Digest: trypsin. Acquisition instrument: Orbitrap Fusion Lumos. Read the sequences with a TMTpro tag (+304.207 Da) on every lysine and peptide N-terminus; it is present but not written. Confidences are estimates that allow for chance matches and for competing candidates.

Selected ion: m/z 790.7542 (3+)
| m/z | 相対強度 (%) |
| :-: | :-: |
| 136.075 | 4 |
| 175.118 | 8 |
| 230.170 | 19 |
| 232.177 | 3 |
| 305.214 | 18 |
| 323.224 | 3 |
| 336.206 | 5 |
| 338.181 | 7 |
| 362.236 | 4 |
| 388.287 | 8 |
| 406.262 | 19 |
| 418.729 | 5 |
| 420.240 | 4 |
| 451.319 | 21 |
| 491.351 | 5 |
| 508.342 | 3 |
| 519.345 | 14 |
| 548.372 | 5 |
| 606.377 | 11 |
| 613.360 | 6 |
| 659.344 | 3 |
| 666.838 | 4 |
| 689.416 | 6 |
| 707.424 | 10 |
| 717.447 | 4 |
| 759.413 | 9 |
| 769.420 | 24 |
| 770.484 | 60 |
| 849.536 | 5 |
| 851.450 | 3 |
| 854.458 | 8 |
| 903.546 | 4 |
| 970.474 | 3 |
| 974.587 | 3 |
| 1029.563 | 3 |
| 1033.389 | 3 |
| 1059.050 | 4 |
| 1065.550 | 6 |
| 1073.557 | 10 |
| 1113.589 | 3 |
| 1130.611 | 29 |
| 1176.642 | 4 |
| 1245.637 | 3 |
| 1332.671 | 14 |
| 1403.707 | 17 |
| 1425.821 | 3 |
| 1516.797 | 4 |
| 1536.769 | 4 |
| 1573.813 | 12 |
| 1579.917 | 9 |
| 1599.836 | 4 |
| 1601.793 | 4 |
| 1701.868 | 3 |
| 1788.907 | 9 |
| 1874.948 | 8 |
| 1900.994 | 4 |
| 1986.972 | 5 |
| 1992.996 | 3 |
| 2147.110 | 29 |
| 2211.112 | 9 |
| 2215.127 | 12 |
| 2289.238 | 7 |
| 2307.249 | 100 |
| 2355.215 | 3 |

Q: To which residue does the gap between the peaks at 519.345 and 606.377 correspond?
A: Between the peaks lies a gap of 87.032, matching serine (S), for which the residue mass is 87.032.

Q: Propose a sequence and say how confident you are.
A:
1. TLSTM(ox)IASDTSGDYRK	confident, 99%

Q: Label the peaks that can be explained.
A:
136.075,imm(Y)
305.214,whole tag
406.262,b1
451.319,y1
491.351,a2
519.345,b2
606.377,b3
666.838,y9(2+)
689.416,b4-18
707.424,b4
769.420,precursor-64(3+)
770.484,y3
854.458,b5
903.546,b6-64
974.587,b7-64
1029.563,y6
1113.589,y7-17
1130.611,y7
1176.642,b9-64
1245.637,y8
1332.671,y9
1403.707,y10
1516.797,y11
1536.769,b13-64
1599.836,y12-64
1900.994,y15-64

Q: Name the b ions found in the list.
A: b1, b2, b3, b4 and b5.

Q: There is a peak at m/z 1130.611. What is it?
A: The ion y7 gives the peak at m/z 1130.611; it corresponds to the last 7 residues (TSGDYRK), charge 1+.

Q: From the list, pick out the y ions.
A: y1, y3, y6, y7, y8, y9, y10 and y11.

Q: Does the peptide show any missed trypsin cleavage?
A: The chain stayed uncut after R15, which makes 1.